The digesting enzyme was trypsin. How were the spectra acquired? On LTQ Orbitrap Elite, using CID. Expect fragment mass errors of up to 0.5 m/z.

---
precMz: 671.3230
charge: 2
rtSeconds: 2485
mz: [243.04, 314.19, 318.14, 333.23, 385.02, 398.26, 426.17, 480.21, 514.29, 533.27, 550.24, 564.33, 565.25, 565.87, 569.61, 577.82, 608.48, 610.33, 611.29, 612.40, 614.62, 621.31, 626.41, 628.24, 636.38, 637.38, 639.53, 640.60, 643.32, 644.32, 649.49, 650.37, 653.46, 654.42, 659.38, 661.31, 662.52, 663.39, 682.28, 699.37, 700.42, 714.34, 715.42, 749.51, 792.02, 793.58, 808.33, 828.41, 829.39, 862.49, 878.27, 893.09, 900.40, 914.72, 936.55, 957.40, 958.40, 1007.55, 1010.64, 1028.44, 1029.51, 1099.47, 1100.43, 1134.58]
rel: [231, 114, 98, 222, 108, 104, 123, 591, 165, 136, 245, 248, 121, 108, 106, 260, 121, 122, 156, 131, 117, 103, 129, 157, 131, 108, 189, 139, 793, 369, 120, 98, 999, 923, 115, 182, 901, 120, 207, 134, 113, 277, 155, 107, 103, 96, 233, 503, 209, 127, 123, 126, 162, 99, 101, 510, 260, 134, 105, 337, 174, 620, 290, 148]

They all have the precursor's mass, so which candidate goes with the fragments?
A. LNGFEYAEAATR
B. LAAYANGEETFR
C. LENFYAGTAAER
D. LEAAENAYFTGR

Option D.

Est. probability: 99%
Peak identities: 243.04 -> b2 | 314.19 -> b3 | 333.23 -> y3 | 480.21 -> y4 | 514.29 -> b5 | 550.24 -> y10(2+) | 610.33 -> b6-H2O | 611.29 -> b6-NH3 | 628.24 -> b6 | 643.32 -> y5 | 644.32 -> y5 iso1 | 662.52 -> parent-H2O(2+) | 682.28 -> b7-NH3 | 699.37 -> b7 | 714.34 -> y6 | 715.42 -> y6 iso1 | 828.41 -> y7 | 829.39 -> y7 iso1 | 862.49 -> b8 | 957.40 -> y8 | 958.40 -> y8 iso1 | 1028.44 -> y9 | 1029.51 -> y9 iso1 | 1099.47 -> y10 | 1100.43 -> y10 iso1